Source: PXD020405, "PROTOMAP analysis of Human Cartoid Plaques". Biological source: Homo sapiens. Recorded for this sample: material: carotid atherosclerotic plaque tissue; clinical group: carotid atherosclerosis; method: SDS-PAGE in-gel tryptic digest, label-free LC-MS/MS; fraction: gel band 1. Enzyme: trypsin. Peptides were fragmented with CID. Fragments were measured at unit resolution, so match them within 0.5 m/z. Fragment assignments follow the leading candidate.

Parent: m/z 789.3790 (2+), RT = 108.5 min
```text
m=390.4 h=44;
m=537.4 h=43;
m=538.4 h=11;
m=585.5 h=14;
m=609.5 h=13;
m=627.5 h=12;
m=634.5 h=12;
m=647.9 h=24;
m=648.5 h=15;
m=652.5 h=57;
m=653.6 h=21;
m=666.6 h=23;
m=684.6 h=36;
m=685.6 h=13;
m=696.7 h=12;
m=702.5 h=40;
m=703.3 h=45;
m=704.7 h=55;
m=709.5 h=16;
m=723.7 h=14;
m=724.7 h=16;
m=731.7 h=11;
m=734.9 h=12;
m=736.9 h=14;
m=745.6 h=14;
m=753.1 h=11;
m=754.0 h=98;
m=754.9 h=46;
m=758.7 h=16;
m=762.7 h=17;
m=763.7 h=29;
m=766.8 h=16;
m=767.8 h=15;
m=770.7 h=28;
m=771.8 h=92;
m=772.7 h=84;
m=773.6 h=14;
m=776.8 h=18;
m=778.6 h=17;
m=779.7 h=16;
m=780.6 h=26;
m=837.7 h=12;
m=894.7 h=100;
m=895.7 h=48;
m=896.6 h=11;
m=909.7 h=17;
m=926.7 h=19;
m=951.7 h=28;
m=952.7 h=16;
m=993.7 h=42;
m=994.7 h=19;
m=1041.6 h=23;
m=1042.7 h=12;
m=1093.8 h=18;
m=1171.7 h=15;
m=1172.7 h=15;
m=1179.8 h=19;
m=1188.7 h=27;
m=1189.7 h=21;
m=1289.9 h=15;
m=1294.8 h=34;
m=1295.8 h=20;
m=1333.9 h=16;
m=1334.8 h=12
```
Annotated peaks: 390.4 is y3 +TNR; 537.4 is y4 +F; 652.5 is y5 +D; 894.7 is y7 +NQ; 993.7 is y8 +V; 1179.8 is y9 +E(+57.02); 1294.8 is y10 +D; 704.7 is y11 2+ +I; 585.5 is b5; 684.6 is b6 +V; 926.7 is b8 +NQ; 1041.6 is b9 +D; 1188.7 is b10 +F; 1289.9 is b11 +T; 634.5 is y5-H2O; 666.6 is b6-H2O; 909.7 is b8-NH3; 1171.7 is b10-NH3; 538.4 is y4 M+1; 653.6 is y5 M+1; 685.6 is b6 M+1; 895.7 is y7 M+1; 994.7 is y8 M+1; 1042.7 is b9 M+1; 1189.7 is b10 M+1; 1295.8 is y10 M+1
Assignment: GLIDE(+57.02)VNQDFTNR
Probability: 70%
Alternative assignments: GLID(+57.02)EVNQDFTNR, 20%
The doubt is over which residue is modified.
From protein: Fibrinogen alpha chain (FGA, P02671) | Position in protein: 72-84 | Measured neutral mass: 1576.743 Da